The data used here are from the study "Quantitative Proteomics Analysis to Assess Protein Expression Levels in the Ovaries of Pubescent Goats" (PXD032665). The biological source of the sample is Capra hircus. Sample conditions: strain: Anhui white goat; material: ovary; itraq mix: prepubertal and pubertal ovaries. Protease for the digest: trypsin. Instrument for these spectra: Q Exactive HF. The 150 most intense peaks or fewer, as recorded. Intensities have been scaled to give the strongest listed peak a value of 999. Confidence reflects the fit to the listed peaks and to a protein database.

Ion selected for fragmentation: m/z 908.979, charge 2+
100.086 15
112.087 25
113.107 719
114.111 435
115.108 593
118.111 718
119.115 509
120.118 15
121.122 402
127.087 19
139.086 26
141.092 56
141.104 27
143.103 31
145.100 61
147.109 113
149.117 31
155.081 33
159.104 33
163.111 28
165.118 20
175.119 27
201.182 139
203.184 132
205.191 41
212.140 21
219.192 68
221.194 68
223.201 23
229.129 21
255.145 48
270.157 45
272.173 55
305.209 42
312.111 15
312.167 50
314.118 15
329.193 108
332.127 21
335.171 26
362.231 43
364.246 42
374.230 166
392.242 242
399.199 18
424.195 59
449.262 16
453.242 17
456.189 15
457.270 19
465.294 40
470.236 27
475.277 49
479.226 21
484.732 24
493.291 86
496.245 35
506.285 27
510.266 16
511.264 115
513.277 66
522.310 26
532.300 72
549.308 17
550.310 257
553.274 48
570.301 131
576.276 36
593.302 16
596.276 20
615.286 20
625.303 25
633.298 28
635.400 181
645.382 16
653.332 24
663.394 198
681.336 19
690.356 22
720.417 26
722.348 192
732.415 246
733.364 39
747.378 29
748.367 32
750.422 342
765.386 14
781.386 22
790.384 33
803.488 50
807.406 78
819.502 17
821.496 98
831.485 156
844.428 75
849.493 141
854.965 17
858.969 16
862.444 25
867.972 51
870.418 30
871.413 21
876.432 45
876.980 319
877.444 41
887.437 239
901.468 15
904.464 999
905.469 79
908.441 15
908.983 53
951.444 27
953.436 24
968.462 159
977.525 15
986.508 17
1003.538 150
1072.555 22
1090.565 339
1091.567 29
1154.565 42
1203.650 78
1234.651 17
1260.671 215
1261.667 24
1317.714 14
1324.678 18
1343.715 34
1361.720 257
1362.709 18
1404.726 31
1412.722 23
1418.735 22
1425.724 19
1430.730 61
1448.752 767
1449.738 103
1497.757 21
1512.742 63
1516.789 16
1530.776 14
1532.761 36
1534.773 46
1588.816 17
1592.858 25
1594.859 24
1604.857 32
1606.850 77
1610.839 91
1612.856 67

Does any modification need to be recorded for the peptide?
Yes, the peptide has an iTRAQ 8-plex tag on the N-terminus and oxidation on M10.

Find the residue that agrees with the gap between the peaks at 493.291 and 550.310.
Observed 57.019, residue mass 57.021, matched to glycine (G).

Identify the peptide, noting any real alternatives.
[iTRAQ8plex]-STGISVPGPM[Oxidation]GPSGPR (prob. 0.99)

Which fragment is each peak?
{"175.119": "y1", "272.173": "y2", "329.193": "y3", "513.277": "y5", "570.301": "y6", "968.462": "y10", "484.732": "y10²⁺", "1154.565": "y12", "1324.678": "y14", "1425.724": "y15", "392.242": "b1", "493.291": "b2", "550.310": "b3", "663.394": "b4", "750.422": "b5", "849.493": "b6", "255.145": "y2-NH3", "312.167": "y3-NH3", "399.199": "y4-NH3", "496.245": "y5-NH3", "553.274": "y6-NH3", "653.332": "y7-CH4SO", "807.406": "y9-CH4SO", "904.464": "y10-CH4SO", "951.444": "y10-NH3", "1090.565": "y12-CH4SO", "1203.650": "y13-CH4SO", "1260.671": "y14-CH4SO", "1361.720": "y15-CH4SO", "475.277": "b2-H2O", "532.300": "b3-H2O", "645.382": "b4-H2O", "732.415": "b5-H2O", "831.485": "b6-H2O", "364.246": "a1", "465.294": "a2", "522.310": "a3", "635.400": "a4", "821.496": "a6", "876.980": "p-CH4SO²⁺", "908.983": "p²⁺", "456.189": "int. PGPM[Oxidation]G", "112.087": "imm. R-NH3", "113.107": "reporter", "114.111": "reporter", "115.108": "reporter", "118.111": "reporter", "119.115": "reporter", "120.118": "reporter", "121.122": "reporter", "905.469": "y10-CH4SO M+1", "1091.567": "y12-CH4SO M+1", "1261.667": "y14-CH4SO M+1"}

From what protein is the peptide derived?
Collagen alpha-1(I) chain (A0A8C2SF20), residues 171 to 186 (shared; other genes: 1).